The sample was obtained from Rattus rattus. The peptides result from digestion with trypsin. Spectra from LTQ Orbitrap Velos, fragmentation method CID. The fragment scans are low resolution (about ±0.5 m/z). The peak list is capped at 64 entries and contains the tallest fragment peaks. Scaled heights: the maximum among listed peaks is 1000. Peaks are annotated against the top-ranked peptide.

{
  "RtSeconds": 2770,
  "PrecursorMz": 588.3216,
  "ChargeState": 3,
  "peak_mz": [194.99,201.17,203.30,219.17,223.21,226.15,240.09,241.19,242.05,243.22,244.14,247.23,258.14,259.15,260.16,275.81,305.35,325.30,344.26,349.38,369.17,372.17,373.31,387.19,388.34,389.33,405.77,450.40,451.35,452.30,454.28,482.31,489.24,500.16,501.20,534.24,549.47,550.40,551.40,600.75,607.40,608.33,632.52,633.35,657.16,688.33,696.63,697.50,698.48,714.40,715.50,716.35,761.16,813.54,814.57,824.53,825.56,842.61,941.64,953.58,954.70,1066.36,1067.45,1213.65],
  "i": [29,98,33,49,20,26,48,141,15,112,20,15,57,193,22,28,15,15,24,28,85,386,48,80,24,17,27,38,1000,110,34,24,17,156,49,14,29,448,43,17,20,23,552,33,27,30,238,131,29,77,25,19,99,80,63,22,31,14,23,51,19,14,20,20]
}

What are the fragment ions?
| m/z | ion |
|---|---|
| 451.35 | y1 |
| 550.40 | y2 |
| 275.81 | y2²⁺ |
| 697.50 | y3 |
| 349.38 | y3²⁺ |
| 405.77 | y4²⁺ |
| 632.52 | y8²⁺ |
| 696.63 | y9²⁺ |
| 761.16 | y10²⁺ |
| 825.56 | y11²⁺ |
| 243.22 | b2 |
| 372.17 | b3 |
| 500.16 | b4 |
| 824.53 | b7 |
| 953.58 | b8 |
| 1213.65 | b10 |
| 607.40 | b10²⁺ |
| 482.31 | b4-H2O |
| 344.26 | a3 |
| 373.31 | b3 isotope |
| 452.30 | y1 isotope |
| 501.20 | b4 isotope |
| 551.40 | y2 isotope |
| 698.48 | y3 isotope |
| 954.70 | b8 isotope |

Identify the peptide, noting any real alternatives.
#1 [Acetyl]-AEEQPQVELFVK[iTRAQ8plex] [0.99]

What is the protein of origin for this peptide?
Chloride intracellular channel protein 1 (Clic1, Q6MG61, Rattus norvegicus), residues 2 to 13.